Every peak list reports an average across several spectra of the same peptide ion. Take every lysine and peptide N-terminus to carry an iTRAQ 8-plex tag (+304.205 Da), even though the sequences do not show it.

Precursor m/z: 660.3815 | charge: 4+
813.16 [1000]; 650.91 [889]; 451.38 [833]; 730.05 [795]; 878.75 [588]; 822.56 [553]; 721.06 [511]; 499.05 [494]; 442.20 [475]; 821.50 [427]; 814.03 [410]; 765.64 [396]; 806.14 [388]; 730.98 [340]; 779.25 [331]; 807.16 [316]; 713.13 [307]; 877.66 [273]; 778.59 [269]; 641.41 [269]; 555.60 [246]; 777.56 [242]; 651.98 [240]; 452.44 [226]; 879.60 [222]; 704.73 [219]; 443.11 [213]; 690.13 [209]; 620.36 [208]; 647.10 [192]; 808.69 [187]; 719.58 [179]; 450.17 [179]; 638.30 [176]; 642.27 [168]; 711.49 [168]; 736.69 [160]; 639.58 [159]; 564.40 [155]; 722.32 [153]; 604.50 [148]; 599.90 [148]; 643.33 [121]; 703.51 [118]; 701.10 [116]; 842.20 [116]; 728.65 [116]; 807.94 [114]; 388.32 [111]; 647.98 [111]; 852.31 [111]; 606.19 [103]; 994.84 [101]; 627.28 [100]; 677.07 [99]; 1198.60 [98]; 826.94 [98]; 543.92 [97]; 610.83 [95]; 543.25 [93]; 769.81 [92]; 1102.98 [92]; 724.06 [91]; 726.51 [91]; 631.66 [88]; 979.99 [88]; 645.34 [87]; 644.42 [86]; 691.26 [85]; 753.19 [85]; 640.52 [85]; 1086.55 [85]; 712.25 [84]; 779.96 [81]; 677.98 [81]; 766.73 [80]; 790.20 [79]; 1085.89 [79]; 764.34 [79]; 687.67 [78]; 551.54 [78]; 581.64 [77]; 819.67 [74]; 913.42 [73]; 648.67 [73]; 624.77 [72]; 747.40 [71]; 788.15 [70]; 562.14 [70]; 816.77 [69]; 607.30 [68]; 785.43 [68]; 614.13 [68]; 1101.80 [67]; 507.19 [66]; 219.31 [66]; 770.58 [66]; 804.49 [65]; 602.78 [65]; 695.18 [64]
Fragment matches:
ion	m/z
y1 +K	451.38
y2++ +K	442.20
y3++ +L	499.05
y6++ +W(ox)EL	721.06
y7++ +L	777.56
y8++ +E	842.20
y9++ +A	877.66
y11++ +YA	994.84
y13+++ +AQ	730.05
b7++	543.25
b8 +L	1198.60
b8++	599.90
b9++ +W(ox)	701.10
b10++ +E	765.64
b11++ +L	821.50
b12++ +L	878.75
y1 isotope	452.44
Assignment: M(ox)AQYAAELW(ox)ELLKK
Estimated probability: 99%
Matched intensity: 31%; Order not shown by the fragments: A2-Q3, Y4-A5

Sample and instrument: This one is from Arabidopsis thaliana. Method used for fragmentation: CID. The fragment scans are low resolution (about ±0.5 m/z).